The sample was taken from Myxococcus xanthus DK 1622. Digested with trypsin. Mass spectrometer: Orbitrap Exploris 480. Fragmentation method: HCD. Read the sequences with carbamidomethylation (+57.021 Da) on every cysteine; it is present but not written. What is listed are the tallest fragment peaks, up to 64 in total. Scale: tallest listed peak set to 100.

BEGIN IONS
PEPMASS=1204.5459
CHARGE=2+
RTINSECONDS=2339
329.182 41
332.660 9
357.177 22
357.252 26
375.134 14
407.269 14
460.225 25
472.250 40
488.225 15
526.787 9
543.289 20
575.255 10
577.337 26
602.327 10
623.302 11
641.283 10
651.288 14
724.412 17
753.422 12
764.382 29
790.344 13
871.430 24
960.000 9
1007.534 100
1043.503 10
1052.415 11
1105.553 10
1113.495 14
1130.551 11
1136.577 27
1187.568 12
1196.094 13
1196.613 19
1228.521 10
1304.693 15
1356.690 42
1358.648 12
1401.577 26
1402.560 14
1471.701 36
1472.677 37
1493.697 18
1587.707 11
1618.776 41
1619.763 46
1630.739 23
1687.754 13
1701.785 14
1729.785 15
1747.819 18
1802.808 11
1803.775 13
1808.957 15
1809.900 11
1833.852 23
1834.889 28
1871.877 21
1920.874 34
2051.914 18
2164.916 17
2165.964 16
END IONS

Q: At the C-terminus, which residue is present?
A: Lysine, K.

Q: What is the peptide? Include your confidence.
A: GEGIMSSQFDGYEPWFGYIPK
Match confidence: 0.99

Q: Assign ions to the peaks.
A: 357.252 -> y3 | 577.337 -> y5 | 724.412 -> y6 | 1007.534 -> y8 | 1136.577 -> y9 | 1471.701 -> y12 | 1618.776 -> y13 | 1833.852 -> y15 | 1920.874 -> y16 | 2051.914 -> y17 | 357.177 -> b4 | 488.225 -> b5 | 575.255 -> b6 | 790.344 -> b8 | 1052.415 -> b10 | 1401.577 -> b13 | 2164.916 -> b19 | 1729.785 -> y14-17 | 329.182 -> a4 | 460.225 -> a5 | 764.382 -> int. PWFGYI

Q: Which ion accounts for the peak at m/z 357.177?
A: mz=357.177; ion=b4; description=the first 4 residues (GEGI), charge 1+

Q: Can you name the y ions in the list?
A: y3, y5, y6, y8, y9, y12, y13, y15, y16 and y17.